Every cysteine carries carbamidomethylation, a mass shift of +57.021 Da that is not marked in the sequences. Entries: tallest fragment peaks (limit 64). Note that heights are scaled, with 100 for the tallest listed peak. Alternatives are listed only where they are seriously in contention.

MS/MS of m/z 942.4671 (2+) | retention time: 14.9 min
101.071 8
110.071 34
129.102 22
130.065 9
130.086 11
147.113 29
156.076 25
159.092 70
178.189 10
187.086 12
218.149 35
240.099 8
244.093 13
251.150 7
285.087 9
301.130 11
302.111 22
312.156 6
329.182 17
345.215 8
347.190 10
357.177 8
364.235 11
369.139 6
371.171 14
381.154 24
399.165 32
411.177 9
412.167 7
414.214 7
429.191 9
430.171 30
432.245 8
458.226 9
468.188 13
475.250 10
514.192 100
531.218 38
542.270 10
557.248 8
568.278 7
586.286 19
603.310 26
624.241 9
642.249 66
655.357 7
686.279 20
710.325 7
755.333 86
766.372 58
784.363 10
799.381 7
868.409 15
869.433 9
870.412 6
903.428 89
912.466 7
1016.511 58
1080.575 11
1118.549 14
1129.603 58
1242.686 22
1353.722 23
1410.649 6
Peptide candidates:
1. (-17.03)-QTWDQLLLHYQQEAK [99%]
PTMs: cyclisation to pyroglutamate on the N-terminus | Monoisotopic mass: 1882.9214 Da | Mass error: -0.9 ppm | Matched intensity: 83% | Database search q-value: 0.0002 | Residues whose order the peaks leave open: Q1-W3
Fragment annotation:
147.113: y1
218.149: y2
347.190: y3
475.250: y4
603.310: y5
766.372: y6
903.428: y7
1016.511: y8
1129.603: y9
1242.686: y10
399.165: b3
514.192: b4
642.249: b5
755.333: b6
868.409: b7
1118.549: b9
129.102: y1-H2O
130.086: y1-NH3
329.182: y3-H2O
458.226: y4-NH3
586.286: y5-NH3
1353.722: y11-NH3
381.154: b3-H2O
624.241: b5-H2O
371.171: a3
244.093: internal-DQ
251.150: internal-LH
301.130: internal-HY
302.111: internal-WD
357.177: internal-DQL
364.235: internal-LLH
414.214: internal-LHY
430.171: internal-WDQ
531.218: internal-TWDQ
542.270: internal-LHYQ
557.248: internal-HYQQ
101.071: Q immonium
110.071: H immonium
159.092: W immonium

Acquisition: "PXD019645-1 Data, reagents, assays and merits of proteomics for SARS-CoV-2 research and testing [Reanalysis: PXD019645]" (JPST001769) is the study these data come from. The enzyme used for digestion was trypsin. Mass spectrometer: Orbitrap Fusion Lumos.